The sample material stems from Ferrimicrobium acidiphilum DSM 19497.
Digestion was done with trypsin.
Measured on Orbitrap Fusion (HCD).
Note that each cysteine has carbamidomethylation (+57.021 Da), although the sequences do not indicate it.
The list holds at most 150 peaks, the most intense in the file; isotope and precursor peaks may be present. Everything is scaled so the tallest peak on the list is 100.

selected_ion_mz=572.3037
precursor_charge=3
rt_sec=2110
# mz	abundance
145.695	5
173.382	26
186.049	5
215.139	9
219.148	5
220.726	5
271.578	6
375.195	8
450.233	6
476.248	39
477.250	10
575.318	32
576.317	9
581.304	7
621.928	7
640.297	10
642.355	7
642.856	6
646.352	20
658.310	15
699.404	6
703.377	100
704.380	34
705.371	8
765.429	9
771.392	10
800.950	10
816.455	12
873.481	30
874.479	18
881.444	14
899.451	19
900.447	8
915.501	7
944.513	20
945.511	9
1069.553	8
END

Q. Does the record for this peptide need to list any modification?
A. Yes, it carries deamidation on Q16.

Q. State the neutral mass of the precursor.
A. It comes to 1713.889 Da, via (m/z − 1.00728) × 3.

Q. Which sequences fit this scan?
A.
* ELASGEALAGLGAVTQ(+0.98)AR, probable

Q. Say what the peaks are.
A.
m/z 375.195: y3
m/z 476.248: y4
m/z 575.318: y5
m/z 646.352: y6
m/z 703.377: y7
m/z 816.455: y8
m/z 873.481: y9
m/z 944.513: y10
m/z 658.310: b7
m/z 771.392: b8
m/z 899.451: b10
m/z 1069.553: b12
m/z 640.297: b7-H2O
m/z 881.444: b10-H2O
m/z 215.139: a2
m/z 477.250: y4+i
m/z 576.317: y5+i
m/z 704.380: y7+i
m/z 874.479: y9+i
m/z 900.447: b10+i
m/z 945.511: y10+i

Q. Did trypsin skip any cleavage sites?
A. None.

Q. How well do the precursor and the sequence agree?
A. The error is -0.3 ppm relative to the theoretical m/z of 572.3039.